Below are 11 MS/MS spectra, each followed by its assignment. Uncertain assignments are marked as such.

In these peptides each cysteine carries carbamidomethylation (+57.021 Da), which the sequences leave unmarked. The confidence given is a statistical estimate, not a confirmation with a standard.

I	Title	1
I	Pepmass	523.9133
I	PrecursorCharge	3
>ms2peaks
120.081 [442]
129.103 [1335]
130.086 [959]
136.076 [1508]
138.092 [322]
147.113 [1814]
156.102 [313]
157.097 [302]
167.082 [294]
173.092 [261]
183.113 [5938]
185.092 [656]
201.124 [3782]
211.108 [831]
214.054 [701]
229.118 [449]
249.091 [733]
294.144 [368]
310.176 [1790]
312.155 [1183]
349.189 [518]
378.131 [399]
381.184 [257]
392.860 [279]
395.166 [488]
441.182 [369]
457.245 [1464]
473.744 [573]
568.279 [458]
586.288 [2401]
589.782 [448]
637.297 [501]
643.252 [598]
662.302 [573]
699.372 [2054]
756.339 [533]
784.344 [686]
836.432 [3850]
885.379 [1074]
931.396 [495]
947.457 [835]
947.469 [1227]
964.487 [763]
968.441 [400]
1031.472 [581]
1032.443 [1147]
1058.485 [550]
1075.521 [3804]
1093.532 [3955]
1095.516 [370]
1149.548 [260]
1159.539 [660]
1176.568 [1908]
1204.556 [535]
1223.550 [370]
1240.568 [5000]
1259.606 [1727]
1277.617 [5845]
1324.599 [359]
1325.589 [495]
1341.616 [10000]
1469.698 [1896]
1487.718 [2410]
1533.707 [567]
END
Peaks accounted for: 1341.616: y10; 1277.617: y10-CH4SO; 1240.568: y9; 1093.532: y8; 836.432: y6; 1075.521: y8-H2O; 201.124: a2; 586.288: y4; 699.372: y5; 1176.568: y9-CH4SO; 147.113: y1; 310.176: y2; 136.076: imm Y; 457.245: y3; 129.103: y1-H2O; 312.155: b3-H2O; 130.086: y1-NH3; 947.457: y7-NH3; 211.108: b2-H2O; 964.487: y7; 249.091: int(TM(ox)); 473.744: y7-H2O 2+; 662.302: y10-H2O 2+; 395.166: int(EQH); 568.279: y4-H2O; 229.118: b2; 120.081: imm F; 378.131: int(TM(ox)E); 1223.550: y9-NH3; 1324.599: y10-NH3
Putative peptide: EVTM(ox)EQHIEFYK (prob. 0.99)
Precursor mass error: -0.0 ppm | Matched intensity: 68% | Source protein: Heat shock protein 75 kDa, mitochondrial (LOC113508241, A0A7E5X1F1)

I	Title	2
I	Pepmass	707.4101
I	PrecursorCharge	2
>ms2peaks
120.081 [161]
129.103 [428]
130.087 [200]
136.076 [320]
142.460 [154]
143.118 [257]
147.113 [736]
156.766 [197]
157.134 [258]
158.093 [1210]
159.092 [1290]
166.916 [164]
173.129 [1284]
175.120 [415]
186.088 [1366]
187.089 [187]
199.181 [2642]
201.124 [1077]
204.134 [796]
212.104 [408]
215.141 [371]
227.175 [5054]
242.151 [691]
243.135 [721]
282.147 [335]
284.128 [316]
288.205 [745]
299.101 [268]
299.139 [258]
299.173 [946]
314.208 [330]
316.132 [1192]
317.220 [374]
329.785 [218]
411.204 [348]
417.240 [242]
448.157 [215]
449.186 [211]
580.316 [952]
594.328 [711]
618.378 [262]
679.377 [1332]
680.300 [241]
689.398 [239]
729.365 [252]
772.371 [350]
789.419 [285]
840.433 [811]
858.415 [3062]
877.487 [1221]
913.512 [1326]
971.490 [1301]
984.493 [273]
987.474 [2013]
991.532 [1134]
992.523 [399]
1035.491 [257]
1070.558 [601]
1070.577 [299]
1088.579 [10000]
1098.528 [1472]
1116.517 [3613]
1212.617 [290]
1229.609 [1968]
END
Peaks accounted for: 1088.579: y11; 227.175: b2; 199.181: a2; 877.487: y9; 991.532: y10; 204.134: y2; 147.113: y1; 594.328: y12 2+; 1070.558: y11-H2O; 129.103: y1-H2O; 317.220: y3; 689.398: y7; 130.087: y1-NH3
Putative peptide: ILVPNSTAGMIIGK (prob. 0.99)
Precursor mass error: -0.3 ppm | Matched intensity: 40%

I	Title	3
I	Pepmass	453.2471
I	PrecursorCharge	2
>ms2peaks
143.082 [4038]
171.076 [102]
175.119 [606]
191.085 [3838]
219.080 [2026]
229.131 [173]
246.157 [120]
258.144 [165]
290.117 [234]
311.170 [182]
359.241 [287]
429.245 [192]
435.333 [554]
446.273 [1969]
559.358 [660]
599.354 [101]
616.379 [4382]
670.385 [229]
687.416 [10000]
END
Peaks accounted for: 687.416: y7; 616.379: y6; 191.085: a2; 219.080: b2; 446.273: y4; 559.358: y5; 175.119: y1; 359.241: y3; 290.117: b3; 670.385: y7-NH3; 429.245: y4-NH3; 229.131: y2-NH3; 258.144: int(GLS); 246.157: y2; 599.354: y6-NH3
Putative peptide: SMAGLSLAR (prob. 0.99)
Precursor mass error: -0.4 ppm | Matched intensity: 84% | Source protein: Uncharacterized protein LOC113493908 (LOC113493908, A0A7E5VHR1)

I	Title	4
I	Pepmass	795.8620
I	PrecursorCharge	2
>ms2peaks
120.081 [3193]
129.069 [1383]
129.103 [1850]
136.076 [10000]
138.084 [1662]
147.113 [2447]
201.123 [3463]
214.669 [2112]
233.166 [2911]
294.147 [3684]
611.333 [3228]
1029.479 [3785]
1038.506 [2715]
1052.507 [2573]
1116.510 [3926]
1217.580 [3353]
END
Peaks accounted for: 136.076: imm Y; 1116.510: y10; 1029.479: y9; 294.147: y2; 201.123: int(LS); 120.081: imm F; 1052.507: y10-CH4SO; 147.113: y1; 129.103: y1-H2O
Putative peptide: (pyro)-QSYLSGTMEGFLM(ox)K (prob. 0.85)
Precursor mass error: -0.7 ppm | Matched intensity: 67%

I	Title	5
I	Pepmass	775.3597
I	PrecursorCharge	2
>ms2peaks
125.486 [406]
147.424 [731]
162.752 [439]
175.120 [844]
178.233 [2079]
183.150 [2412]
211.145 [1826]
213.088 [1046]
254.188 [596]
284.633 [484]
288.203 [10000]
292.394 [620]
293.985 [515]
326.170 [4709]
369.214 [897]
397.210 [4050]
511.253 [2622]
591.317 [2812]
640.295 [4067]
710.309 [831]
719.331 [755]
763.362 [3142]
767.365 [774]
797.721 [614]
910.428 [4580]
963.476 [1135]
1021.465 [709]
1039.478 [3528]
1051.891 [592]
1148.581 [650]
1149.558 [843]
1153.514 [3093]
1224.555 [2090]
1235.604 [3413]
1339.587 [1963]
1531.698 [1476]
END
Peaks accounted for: 326.170: b3; 397.210: b4; 1153.514: y9; 183.150: a2; 1224.555: y10; 1339.587: y11; 211.145: b2; 369.214: a4; 175.120: y1; 710.309: y12-NH3 2+
Putative peptide: LPDAVNFWMGDER (prob. 0.85)
Precursor mass error: +1.1 ppm | Matched intensity: 32%

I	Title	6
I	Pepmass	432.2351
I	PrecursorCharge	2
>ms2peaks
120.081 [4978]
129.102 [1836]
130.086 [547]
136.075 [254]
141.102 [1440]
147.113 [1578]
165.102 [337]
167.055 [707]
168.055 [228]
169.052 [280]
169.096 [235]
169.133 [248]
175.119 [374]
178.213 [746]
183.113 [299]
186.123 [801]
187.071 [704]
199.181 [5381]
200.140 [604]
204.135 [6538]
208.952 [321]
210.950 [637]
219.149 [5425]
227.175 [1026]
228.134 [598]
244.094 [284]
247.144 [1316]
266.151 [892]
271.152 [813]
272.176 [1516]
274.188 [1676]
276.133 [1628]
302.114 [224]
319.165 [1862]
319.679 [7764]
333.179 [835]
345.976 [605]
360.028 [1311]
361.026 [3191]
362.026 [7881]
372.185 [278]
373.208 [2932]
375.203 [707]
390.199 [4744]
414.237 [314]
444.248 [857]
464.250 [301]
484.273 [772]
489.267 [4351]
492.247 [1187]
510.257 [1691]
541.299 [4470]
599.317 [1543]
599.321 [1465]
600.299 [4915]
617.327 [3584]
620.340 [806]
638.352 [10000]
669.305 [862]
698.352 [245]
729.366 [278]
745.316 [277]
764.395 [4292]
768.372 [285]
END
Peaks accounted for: 204.135: y2; 219.149: a2; 120.081: imm F; 600.299: y6-NH3; 390.199: y4; 489.267: y5; 764.395: y7; 617.327: y6; 129.102: y1-H2O; 147.113: y1; 599.317: y6-H2O; 247.144: b2; 333.179: y3; 186.123: y2-H2O; 375.203: b3; 130.086: y1-NH3; 244.094: int(GEG); 372.185: y4-H2O
Putative peptide: VFQVGEGK (prob. 0.99)
Precursor mass error: +0.9 ppm | Matched intensity: 41%

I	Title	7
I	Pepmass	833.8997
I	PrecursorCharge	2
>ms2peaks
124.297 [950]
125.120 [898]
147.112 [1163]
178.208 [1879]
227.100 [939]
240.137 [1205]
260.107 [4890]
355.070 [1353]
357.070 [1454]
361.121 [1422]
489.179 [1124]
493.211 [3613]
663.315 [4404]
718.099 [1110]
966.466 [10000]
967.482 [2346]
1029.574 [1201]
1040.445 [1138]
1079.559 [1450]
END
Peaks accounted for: 966.466: y9; 260.107: b2; 663.315: y6; 493.211: y4; 1079.559: y10; 361.121: int(CAE); 147.112: y1; 489.179: int(CAEQ)
Putative peptide: VCAEQIGFVGICGEK (prob. 0.90)
Precursor mass error: -0.4 ppm | Matched intensity: 66% | Source protein: Mediator of DNA damage checkpoint protein 1 (LOC113503656, A0A7E5WL66)

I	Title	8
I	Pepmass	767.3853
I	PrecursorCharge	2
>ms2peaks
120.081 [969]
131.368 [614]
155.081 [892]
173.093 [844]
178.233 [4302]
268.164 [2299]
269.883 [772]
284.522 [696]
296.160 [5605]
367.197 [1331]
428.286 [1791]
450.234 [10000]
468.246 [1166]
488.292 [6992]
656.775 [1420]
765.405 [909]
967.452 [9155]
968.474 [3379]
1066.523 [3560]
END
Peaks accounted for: 450.234: b5-H2O; 967.452: y8; 488.292: y4; 296.160: b3; 1066.523: y9; 268.164: a3; 367.197: b4; 468.246: b5; 765.405: y6; 155.081: a2; 173.093: int(AT)
Putative peptide: (pyro)-QALATVSDYNPLMK (prob. 0.90)
Precursor mass error: +1.0 ppm | Matched intensity: 75%

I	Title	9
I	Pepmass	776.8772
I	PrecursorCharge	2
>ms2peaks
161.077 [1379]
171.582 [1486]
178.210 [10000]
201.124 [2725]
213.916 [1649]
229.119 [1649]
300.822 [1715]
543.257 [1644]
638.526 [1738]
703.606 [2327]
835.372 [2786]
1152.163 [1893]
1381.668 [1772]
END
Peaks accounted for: 835.372: y6; 201.124: a2; 229.119: b2; 543.257: int(IWDQ)
Putative peptide: EVVNYIWDQMQK (prob. 0.60)

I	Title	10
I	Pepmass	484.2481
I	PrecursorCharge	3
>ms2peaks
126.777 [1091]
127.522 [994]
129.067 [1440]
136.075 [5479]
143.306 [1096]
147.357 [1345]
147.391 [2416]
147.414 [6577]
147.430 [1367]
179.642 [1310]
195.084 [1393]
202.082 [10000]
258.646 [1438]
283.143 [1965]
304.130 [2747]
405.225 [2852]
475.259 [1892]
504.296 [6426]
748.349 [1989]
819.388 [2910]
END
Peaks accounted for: 504.296: b4; 819.388: y8; 405.225: b3; 748.349: y7; 475.259: y4
Putative peptide: RTFVQASDAAEQK (prob. 0.90)
Precursor mass error: +0.9 ppm | Matched intensity: 28%

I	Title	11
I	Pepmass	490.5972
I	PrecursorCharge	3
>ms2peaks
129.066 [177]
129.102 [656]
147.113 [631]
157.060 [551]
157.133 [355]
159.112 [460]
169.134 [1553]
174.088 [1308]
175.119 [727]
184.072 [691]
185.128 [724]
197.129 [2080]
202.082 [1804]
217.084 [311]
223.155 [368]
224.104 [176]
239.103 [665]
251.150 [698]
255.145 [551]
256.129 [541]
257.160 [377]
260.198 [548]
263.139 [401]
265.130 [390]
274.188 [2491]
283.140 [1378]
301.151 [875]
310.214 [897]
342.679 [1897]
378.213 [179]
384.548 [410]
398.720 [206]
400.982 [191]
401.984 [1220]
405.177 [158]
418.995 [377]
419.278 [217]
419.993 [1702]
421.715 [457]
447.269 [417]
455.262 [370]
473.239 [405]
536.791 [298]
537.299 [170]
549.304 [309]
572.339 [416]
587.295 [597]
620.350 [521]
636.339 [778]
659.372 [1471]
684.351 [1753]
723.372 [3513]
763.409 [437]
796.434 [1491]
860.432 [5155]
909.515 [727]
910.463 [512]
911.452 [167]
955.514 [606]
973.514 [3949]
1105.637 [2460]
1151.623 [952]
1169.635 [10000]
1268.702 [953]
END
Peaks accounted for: 1169.635: y11; 860.432: y8; 973.514: y9; 723.372: y7; 1105.637: y11-CH4SO; 197.129: int(VP); 202.082: b2; 169.134: int(VP-CO); 796.434: y8-CH4SO; 659.372: y7-CH4SO; 283.140: b3-H2O; 174.088: a2; 1268.702: y12; 1151.623: y11-H2O; 310.214: int(PVL); 301.151: b3; 636.339: y6; 909.515: y9-CH4SO; 251.150: int(LH); 184.072: b2-H2O; 129.102: y1-H2O; 147.113: y1; 260.198: y2; 421.715: y8-H2O 2+; 447.269: int(PVLH); 572.339: y6-CH4SO; 223.155: int(LH-CO); 549.304: y5; 536.791: y10 2+
Putative peptide: NSVPVLHSSAAM(ox)LK (prob. 0.99)
Precursor mass error: -0.7 ppm | Matched intensity: 69%

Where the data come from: The study's record names Spodoptera frugiperda and Trichoplusia ni. Proteins were cut into peptides with trypsin. Fragments with a clear isotope pattern were recalculated as singly charged ions.